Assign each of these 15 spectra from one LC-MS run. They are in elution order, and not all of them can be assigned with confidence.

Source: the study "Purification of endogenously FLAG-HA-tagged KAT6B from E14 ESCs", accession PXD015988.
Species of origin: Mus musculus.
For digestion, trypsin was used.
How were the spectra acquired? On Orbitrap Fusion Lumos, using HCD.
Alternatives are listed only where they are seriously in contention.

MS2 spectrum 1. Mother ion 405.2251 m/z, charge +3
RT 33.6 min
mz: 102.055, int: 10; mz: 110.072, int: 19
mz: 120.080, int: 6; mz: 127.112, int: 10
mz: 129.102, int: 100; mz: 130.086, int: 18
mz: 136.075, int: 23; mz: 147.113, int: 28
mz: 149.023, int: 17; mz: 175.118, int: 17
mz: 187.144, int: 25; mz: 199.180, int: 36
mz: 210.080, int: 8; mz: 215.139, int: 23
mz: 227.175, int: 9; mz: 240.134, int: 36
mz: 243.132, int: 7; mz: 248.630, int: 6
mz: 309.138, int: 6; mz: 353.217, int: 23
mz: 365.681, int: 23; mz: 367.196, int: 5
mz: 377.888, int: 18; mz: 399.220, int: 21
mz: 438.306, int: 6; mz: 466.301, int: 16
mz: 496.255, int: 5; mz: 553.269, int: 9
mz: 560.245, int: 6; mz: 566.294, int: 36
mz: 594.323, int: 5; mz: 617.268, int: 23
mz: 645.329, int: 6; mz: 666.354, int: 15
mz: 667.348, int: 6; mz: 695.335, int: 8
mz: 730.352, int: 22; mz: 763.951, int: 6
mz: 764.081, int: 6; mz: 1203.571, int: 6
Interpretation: EKLILGHM(ox)EK
Probability: 90%
Mods: oxidation on M8; Chemical formula: C53H92N14O16S; Backbone bonds with an ion: 4 of 9; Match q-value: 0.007
Annotation:
y1: 147.113
y4: 560.245
y5: 617.268
y5(2+): 309.138
y6: 730.352
y6(2+): 365.681
y1-H2O: 129.102
y1-NH3: 130.086
y5-CH4SO: 553.269
y6-CH4SO: 666.354
b2-H2O: 240.134
b3-H2O: 353.217
b4-H2O: 466.301
a1: 102.055
precursor-H2O(3+): 399.220
immonium H: 110.072

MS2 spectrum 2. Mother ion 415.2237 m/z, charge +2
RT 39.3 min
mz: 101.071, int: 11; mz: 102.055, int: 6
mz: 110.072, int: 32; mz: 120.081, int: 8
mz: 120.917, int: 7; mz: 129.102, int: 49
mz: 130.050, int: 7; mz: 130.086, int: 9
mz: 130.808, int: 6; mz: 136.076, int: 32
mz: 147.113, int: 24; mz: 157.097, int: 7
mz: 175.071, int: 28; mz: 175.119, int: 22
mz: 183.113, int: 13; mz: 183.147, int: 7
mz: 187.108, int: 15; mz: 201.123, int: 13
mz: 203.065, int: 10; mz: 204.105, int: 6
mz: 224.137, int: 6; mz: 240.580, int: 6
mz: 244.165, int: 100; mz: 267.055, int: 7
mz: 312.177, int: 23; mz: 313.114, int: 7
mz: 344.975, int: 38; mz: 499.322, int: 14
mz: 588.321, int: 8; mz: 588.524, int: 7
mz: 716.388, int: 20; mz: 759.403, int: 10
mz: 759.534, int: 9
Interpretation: DSQAALPK
Probability: 80%
Lower-ranked matches: something else - 20%
Annotation:
y1: 147.113
y2: 244.165
y5: 499.322
b2: 203.065
y1-H2O: 129.102
y1-NH3: 130.086
b3-H2O: 313.114
a2: 175.071
immonium Q: 101.071

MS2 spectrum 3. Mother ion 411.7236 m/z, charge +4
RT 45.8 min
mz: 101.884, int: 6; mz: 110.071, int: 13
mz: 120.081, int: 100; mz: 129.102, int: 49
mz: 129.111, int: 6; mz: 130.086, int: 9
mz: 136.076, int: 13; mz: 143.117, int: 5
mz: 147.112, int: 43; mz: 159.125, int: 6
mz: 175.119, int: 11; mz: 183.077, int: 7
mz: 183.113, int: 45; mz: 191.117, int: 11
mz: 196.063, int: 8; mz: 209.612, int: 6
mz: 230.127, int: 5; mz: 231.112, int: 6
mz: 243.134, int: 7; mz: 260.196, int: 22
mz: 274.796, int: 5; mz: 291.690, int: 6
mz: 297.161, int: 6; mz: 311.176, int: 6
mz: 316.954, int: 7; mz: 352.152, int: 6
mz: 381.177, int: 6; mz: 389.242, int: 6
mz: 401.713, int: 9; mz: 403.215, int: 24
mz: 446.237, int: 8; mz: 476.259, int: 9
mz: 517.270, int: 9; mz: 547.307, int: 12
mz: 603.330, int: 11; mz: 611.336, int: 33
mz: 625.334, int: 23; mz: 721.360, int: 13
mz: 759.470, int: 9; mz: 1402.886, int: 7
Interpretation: AQAQIQFVQSGPELK
Probability: 60%
Lower-ranked matches: something else - 40%
Annotation:
y1: 147.112
y2: 260.196
y3: 389.242
y1-H2O: 129.102
y1-NH3: 130.086
b2-NH3: 183.077
immonium F: 120.081

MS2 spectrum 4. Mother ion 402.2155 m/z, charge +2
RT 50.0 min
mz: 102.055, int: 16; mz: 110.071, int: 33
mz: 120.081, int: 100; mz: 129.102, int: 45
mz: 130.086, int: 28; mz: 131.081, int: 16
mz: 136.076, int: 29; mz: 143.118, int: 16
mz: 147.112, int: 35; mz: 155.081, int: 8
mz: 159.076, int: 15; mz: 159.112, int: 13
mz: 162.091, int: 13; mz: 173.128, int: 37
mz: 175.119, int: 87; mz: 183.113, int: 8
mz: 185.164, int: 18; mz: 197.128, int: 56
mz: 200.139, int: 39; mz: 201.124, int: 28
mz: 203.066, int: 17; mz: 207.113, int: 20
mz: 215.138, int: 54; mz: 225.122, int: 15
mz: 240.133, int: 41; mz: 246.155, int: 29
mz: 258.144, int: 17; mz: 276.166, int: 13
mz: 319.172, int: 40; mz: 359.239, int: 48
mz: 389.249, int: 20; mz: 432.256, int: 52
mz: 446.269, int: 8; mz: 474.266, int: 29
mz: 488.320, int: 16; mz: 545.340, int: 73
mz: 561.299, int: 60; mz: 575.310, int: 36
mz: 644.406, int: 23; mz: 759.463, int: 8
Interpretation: ELSDLAR
Probability: 90%
Mods: none; Chemical formula: C33H58N10O13; Backbone bonds with an ion: 5 of 6
Annotation:
y1: 175.119
y2: 246.155
y3: 359.239
y4: 474.266
y5: 561.299
b2-H2O: 225.122
a1: 102.055
a2: 215.138
Probably co-isolated: ASVLLGSR, 2+, precursor 401.74. Ions: b2 159.076, b3 258.144, y3 319.172, y4 432.256, y5 545.340, y6 644.406

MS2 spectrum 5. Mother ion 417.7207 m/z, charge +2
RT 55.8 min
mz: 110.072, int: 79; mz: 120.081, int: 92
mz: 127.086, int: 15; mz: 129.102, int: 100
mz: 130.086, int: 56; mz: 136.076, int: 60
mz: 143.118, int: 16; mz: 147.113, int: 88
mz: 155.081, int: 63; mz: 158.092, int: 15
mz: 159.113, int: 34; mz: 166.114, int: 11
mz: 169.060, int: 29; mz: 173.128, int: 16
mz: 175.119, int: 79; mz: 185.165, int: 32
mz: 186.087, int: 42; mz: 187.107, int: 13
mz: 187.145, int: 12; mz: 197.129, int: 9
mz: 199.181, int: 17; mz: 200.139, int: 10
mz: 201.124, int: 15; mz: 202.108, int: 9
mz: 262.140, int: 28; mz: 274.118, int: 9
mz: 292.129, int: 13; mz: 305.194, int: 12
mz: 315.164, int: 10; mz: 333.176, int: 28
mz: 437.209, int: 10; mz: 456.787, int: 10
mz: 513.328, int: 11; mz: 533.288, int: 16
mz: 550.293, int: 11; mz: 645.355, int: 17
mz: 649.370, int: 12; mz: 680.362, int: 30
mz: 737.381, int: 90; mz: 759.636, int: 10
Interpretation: no reliable match

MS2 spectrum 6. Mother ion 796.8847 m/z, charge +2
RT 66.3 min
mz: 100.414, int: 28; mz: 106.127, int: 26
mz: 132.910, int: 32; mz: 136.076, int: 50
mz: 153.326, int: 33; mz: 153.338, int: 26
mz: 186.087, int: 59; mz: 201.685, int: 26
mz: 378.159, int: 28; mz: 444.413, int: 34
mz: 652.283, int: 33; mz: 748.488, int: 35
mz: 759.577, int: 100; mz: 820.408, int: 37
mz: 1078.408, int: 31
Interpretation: GQVFALSTHPYGC(cam)R
Probability: 55%
Lower-ranked matches: something else - 45%
Annotation:
y5: 652.283
b2: 186.087
immonium Y: 136.076

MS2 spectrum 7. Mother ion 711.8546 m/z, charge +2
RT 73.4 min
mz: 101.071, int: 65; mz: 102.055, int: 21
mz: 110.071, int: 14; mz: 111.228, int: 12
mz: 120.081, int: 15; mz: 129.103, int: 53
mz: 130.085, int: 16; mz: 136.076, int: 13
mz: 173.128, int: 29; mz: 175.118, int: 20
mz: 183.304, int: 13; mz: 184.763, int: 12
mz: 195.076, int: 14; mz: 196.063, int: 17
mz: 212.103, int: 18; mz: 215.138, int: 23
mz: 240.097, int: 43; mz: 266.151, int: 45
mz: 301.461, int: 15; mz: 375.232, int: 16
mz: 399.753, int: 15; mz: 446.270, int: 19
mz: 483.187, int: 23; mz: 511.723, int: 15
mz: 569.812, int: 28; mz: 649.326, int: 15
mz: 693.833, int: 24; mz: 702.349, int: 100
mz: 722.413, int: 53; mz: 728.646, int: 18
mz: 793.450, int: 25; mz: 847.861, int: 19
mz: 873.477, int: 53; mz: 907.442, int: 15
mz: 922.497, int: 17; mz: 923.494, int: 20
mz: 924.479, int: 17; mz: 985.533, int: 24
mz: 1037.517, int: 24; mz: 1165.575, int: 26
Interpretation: QQQDEAYLASLR picked at isotope +1
Probability: 90%
Mods: none; Chemical formula: C60H96N18O22; Backbone bonds with an ion: 8 of 11
Annotation:
y1: 175.118
y3: 375.232
y4: 446.270
y6: 722.413
y7: 793.450
y8: 922.497
y9: 1037.517
y10: 1165.575
b2-NH3: 240.097
a1: 101.071
precursor-H2O(2+): 702.349
immonium E: 102.055
immonium Y: 136.076
y8 iso1: 923.494

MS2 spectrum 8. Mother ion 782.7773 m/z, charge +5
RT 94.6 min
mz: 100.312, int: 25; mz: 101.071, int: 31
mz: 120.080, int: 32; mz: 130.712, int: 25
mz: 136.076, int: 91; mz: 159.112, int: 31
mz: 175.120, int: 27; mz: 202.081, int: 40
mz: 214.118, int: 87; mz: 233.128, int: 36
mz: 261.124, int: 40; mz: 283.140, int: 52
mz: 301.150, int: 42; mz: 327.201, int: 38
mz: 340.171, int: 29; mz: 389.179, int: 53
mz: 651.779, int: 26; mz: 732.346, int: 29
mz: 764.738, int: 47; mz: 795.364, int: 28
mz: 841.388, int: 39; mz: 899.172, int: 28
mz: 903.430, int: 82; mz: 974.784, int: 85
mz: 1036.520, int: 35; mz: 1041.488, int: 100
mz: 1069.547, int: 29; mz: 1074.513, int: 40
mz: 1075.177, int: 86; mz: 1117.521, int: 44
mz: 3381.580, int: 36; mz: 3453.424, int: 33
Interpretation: not identified

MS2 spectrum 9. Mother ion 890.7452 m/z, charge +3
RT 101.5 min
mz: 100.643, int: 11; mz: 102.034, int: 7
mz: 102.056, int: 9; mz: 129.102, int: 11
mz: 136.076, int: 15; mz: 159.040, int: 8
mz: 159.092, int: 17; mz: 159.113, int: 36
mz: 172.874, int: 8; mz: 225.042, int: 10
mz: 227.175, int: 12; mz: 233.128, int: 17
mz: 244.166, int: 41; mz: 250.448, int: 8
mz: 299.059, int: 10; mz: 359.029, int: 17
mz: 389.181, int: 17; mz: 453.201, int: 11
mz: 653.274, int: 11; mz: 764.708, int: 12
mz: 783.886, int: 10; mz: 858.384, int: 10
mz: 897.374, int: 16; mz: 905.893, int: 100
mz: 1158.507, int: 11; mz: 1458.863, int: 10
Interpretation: LLEYMPLPPEEAENGENAGNEEPK
Probability: 60%
Lower-ranked matches: something else - 40%
Annotation:
y2: 244.166
y8: 858.384
y11: 1158.507
y17(2+): 905.893
b2: 227.175
y1-H2O: 129.102
y17-NH3(2+): 897.374
int PPEE: 453.201
int PPEEAE: 653.274
immonium E: 102.056
immonium Y: 136.076

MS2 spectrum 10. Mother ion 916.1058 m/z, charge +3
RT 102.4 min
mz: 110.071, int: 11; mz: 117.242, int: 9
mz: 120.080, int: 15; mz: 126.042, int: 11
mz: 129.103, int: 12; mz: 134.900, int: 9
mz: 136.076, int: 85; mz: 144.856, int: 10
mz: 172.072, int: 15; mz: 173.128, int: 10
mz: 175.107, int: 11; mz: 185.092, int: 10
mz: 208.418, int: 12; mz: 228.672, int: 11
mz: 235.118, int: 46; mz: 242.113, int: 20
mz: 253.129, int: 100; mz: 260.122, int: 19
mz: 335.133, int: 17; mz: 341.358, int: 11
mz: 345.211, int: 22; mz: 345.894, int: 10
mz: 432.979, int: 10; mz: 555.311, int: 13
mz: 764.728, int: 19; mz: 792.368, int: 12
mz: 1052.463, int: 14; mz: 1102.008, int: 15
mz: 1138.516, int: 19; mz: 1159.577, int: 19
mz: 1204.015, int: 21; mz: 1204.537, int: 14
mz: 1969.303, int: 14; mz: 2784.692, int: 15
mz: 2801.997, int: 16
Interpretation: no reliable match

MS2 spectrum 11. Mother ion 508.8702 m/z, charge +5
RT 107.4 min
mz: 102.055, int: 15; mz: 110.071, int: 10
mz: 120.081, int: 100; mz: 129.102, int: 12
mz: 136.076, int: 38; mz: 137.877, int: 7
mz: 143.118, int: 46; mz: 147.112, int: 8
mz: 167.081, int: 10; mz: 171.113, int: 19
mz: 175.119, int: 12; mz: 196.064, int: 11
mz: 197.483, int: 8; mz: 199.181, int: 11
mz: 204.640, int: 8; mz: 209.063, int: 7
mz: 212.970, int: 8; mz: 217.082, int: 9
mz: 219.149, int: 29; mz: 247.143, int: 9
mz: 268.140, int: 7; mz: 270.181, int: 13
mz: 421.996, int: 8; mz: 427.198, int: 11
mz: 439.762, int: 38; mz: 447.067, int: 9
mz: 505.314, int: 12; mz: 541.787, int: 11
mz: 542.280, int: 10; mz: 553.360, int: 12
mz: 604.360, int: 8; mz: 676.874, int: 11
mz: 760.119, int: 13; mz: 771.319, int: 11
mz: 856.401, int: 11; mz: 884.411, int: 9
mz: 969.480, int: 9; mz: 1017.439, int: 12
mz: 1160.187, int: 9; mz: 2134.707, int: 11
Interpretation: none found

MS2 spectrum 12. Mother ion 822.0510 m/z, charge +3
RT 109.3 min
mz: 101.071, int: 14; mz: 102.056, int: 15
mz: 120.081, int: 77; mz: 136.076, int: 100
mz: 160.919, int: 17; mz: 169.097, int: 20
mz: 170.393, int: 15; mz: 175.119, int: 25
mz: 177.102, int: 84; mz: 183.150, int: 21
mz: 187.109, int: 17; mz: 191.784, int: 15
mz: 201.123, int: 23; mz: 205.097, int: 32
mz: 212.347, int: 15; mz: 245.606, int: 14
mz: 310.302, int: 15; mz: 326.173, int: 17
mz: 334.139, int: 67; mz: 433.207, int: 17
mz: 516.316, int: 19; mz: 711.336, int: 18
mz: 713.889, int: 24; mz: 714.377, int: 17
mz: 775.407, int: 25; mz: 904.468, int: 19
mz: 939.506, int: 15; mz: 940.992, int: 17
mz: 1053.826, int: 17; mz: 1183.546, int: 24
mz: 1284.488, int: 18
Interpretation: GFEVVYM(ox)TEPIDEYC(cam)VQQLK
Probability: 85%
Lower-ranked matches: something else - 15%
Mods: oxidation on M7 and carbamidomethylation on C15; Chemical formula: C110H166N24O36S2; Backbone bonds with an ion: 5 of 19; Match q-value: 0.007
Annotation:
y4: 516.316
y6: 775.407
b2: 205.097
b3: 334.139
b4: 433.207
a2: 177.102
int PID: 326.173
immonium Q: 101.071
immonium E: 102.056
immonium F: 120.081
immonium Y: 136.076

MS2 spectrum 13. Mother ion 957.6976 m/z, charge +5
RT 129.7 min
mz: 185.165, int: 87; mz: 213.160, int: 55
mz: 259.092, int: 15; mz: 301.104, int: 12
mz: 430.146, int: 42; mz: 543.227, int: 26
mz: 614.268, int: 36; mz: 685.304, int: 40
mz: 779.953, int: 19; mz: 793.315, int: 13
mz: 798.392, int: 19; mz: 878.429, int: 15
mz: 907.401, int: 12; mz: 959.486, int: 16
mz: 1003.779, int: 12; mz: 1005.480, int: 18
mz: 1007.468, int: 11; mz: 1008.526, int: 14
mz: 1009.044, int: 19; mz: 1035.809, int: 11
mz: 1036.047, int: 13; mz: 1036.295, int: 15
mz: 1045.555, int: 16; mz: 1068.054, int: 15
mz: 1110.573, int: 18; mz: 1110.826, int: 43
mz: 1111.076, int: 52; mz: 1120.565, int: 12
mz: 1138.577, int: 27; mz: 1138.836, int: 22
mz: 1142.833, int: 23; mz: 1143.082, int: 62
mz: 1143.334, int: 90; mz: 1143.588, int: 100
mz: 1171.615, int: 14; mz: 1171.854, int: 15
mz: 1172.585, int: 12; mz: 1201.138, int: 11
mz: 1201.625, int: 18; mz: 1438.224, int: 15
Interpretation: unknown

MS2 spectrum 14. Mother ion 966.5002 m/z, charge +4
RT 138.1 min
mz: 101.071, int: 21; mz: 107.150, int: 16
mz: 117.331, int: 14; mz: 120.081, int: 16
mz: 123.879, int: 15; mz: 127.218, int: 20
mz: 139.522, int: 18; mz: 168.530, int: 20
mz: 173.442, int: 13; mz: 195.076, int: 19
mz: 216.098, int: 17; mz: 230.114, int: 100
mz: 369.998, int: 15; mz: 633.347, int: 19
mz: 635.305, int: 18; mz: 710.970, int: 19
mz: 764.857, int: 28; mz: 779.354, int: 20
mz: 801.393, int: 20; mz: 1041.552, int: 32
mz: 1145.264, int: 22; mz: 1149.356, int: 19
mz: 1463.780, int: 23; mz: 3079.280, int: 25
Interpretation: unknown

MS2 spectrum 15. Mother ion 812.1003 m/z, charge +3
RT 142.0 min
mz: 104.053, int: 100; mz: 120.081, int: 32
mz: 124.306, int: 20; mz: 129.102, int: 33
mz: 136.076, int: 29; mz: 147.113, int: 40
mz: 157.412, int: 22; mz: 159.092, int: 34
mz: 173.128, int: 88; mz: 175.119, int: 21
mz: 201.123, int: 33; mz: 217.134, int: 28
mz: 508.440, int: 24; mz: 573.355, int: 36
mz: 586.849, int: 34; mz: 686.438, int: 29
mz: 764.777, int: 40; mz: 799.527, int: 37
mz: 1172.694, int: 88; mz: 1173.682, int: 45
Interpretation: no confident match